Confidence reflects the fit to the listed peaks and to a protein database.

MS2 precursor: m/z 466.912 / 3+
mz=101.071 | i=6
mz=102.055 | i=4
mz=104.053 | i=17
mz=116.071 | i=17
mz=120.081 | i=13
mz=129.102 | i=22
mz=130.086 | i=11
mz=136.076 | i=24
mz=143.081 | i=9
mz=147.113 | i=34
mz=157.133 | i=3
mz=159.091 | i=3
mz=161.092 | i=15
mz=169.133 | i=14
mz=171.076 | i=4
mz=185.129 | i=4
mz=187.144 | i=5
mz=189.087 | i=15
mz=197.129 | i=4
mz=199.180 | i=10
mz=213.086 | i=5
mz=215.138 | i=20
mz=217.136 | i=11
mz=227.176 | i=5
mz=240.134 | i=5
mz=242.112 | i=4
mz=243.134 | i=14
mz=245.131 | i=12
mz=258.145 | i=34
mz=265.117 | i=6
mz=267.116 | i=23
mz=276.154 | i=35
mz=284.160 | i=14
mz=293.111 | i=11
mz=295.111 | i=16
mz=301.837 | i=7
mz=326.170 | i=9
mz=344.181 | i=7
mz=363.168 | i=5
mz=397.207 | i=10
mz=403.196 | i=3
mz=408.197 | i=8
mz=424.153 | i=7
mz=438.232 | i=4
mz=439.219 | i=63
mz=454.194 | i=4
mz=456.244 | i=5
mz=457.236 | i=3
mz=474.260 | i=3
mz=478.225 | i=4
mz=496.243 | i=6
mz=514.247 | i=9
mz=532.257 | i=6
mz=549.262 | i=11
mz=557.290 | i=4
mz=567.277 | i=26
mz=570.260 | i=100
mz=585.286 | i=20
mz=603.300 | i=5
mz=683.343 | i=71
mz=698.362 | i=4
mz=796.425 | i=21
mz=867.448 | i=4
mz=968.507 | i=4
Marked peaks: imm E at 102.055, imm M at 104.053, y1-H2O at 129.102, y1-NH3 at 130.086, imm Y at 136.076, y1 at 147.113, int(AL-CO) at 157.133, a2 at 161.092, b2-H2O at 171.076, int(AL) at 185.129, int(TL-CO) at 187.144, b2 at 189.087, int(TL-H2O) at 197.129, int(LL-CO) at 199.180, int(TL) at 215.138, int(LM-CO) at 217.136, int(LL) at 227.176, int(LE) at 243.134, int(LM) at 245.131, y2-H2O at 258.145, int(YE-CO) at 265.117, int(MY-CO) at 267.116, y2 at 276.154, b3-H2O at 284.160, int(YE) at 293.111, int(MY) at 295.111, int(TLE-H2O) at 326.170, int(TLE) at 344.181, int(LMY) at 408.197, int(MYE) at 424.153, y3 at 439.219, b5-H2O at 514.247, b5 at 532.257, y4 at 570.260, b6-H2O at 585.286, b6 at 603.300, y5 at 683.343, b7-H2O at 698.362, y6 at 796.425, y8 at 968.507
Peptide: STLETALLMYEK (very strong, 99%)
Elemental formula: C62H103N13O21S | Cleavages seen: 9 of 11 | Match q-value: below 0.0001 | Protein match: Nucleoporin NUP120 (SMACR_04276, A0A8S8ZYE1) | Protein's organism: Sordaria macrospora

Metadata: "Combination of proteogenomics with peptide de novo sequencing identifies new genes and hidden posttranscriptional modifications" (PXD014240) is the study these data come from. The sample was sourced from Sordaria macrospora. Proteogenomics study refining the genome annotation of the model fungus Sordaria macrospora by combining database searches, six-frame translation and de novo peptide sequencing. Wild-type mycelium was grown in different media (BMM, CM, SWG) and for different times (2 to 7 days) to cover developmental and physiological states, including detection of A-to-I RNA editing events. The digest was prepared with trypsin.